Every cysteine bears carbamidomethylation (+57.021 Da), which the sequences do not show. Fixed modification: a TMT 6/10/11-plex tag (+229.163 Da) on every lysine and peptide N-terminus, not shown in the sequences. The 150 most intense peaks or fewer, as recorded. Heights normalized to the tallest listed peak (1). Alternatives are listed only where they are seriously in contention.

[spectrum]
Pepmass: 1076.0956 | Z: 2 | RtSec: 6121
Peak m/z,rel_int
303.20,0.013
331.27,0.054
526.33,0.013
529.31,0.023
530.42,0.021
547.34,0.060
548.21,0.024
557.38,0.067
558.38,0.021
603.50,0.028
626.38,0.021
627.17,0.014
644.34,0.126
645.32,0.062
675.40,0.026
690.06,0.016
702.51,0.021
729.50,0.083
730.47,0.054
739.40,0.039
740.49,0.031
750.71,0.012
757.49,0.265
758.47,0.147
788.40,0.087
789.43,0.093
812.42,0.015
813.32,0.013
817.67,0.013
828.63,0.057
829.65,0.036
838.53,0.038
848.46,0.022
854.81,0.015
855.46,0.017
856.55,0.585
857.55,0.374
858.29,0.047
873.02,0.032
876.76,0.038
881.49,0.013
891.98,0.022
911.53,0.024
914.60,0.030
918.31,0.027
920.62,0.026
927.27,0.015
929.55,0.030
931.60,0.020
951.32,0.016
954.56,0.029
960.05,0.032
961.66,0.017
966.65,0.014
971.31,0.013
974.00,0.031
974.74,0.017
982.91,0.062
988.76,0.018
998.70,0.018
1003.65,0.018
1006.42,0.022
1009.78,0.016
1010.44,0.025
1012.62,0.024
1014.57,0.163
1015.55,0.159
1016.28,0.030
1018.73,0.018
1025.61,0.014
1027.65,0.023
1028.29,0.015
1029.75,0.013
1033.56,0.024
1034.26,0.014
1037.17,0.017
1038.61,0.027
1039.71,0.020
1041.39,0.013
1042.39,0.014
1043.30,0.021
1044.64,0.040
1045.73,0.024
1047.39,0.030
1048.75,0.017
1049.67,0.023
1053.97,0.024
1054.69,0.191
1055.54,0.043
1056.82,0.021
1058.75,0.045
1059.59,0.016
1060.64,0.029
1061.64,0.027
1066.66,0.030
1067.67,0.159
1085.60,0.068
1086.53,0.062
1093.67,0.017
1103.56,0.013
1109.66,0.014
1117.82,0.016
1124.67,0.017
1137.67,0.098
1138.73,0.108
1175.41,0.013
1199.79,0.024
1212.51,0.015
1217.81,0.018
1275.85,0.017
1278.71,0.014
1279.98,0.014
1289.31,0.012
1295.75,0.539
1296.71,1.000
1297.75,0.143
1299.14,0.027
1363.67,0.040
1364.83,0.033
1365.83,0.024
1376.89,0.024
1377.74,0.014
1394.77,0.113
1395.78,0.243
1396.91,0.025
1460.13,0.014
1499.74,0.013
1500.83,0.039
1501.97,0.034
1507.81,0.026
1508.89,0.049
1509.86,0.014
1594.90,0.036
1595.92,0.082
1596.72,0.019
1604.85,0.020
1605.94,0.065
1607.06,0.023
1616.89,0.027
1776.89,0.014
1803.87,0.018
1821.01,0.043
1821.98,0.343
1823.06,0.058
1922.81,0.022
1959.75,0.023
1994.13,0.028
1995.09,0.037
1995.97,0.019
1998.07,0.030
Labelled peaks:
| m/z | ion |
|---|---|
| 331.27 | b1 |
| 547.34 | y5 |
| 548.21 | y5+i |
| 557.38 | b3 |
| 558.38 | b3+i |
| 626.38 | b4-H2O |
| 644.34 | b4 |
| 645.32 | b4+i |
| 675.40 | y6 |
| 729.50 | a5 |
| 739.40 | b5-H2O |
| 757.49 | b5 |
| 758.47 | b5+i |
| 788.40 | y7 |
| 789.43 | y15-H2O²⁺ or y15-NH3²⁺ |
| 828.63 | a6 |
| 838.53 | b6-H2O |
| 856.55 | b6 |
| 857.55 | b6+i |
| 1014.57 | y9 |
| 1038.61 | a8 |
| 1066.66 | b8 |
| 1085.60 | y10 |
| 1137.67 | b9 |
| 1295.75 | y12 |
| 1363.67 | b11 |
| 1364.83 | b11+i |
| 1376.89 | y13-H2O |
| 1394.77 | y13 |
| 1507.81 | y14 |
| 1594.90 | y15 |
| 1821.01 | y17 |
Putative IDs:
1. TPESIVPIAPELQPSTSR (prob. 99%)
PTMs: only the fixed ones
Elemental formula: C92[13C]4H160N23[15N]O31
Calculated monoisotopic mass: 2150.1786 Da
Precursor error: -0.9 ppm
Intensity explained: 41%
Bond coverage: 10 of 17
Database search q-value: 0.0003
Neutral mass: 2150.177 Da
Residues whose order the peaks leave open: P2-E3, P7-I8, P10-E11, P14-R18

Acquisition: In terms of species, the sample is from Homo sapiens. Sample details: fraction: 2. The digestion used trypsin. Instrument = Orbitrap Fusion Lumos; fragmentation = CID. Low-resolution MS/MS; allow 0.5 m/z on fragment masses.